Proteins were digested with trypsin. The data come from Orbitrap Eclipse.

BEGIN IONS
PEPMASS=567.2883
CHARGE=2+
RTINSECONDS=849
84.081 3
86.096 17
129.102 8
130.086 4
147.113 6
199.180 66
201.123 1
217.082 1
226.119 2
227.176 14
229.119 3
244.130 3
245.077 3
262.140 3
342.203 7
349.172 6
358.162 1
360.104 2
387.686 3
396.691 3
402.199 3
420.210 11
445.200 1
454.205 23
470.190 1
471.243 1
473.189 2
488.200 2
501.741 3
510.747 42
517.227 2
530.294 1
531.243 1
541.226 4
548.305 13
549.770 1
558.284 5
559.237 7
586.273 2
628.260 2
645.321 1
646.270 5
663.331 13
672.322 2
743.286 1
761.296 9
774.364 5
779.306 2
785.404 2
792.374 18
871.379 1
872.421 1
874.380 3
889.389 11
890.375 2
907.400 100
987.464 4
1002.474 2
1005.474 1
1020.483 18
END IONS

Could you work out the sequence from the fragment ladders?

The precursor at m/z 567.2883 with charge 2+ has a neutral mass of 1132.562 Da.

With water plus a proton (19.018) as the starting point, the y ladder from the C-terminus reads:
y1 147.113: +128.095 = K
y2 262.140: +115.027 = D
y3 349.172: +87.032 = S
y4 420.210: +71.038 = A
y5 548.305: +128.095 = K
y6 663.331: +115.026 = D
y7 792.374: +129.043 = E
y8 907.400: +115.026 = D
y9 1020.483: +113.083 = L/I
From the end of the y ladder to the whole peptide (MH+): 113.09 = L/I

b ions read from the N-terminal end; the starting point is a proton (1.007):
b2 227.176: +226.169 = a mass that would fit L/I + L/I
b3 342.203: +115.027 = D
b4 471.243: +129.040 = E
b5 586.273: +115.030 = D
b7 785.404: +199.131 = a gap that could be A + K
b9 987.464: +202.060 = a gap that could be A + M, or D + S
Delta (MH+ - H2O - last b): 128.09 = K

For the matched peptide, LLDEDKASDK, the calculated mass is 1132.561 Da. Telling L from I takes more than these masses.

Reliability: 0.99
Identified fragments: 907.400 (y8); 199.180 (a2); 510.747 (y9^2); 454.205 (y8^2); 1020.483 (y9); 792.374 (y7); 86.096 (Imm-L/I); 227.176 (b2); 663.331 (y6); 548.305 (y5); 889.389 (y8-H2O); 420.210 (y4); 129.102 (y1-H2O); 342.203 (b3); 147.113 (y1); 349.172 (y3); 774.364 (y7-H2O); 558.284 (p-H2O^2); 130.086 (y1-NH3); 987.464 (b9); 84.081 (Imm-K-NH3); 262.140 (y2); 229.119 (internal LD); 501.741 (y9-H2O^2); 244.130 (y2-H2O); 387.686 (y7-H2O^2); 245.077 (internal DE); 402.199 (y4-H2O); 396.691 (y7^2); 488.200 (internal DEDK); 1002.474 (y9-H2O); 360.104 (internal DED); 890.375 (y8-NH3); 785.404 (b7); 473.189 (internal LDED); 586.273 (b5); 645.321 (y6-H2O); 217.082 (internal DE-CO); 530.294 (y5-H2O); 201.123 (internal LD-CO); 358.162 (internal LDE); 471.243 (b4); 445.200 (y8-H2O^2)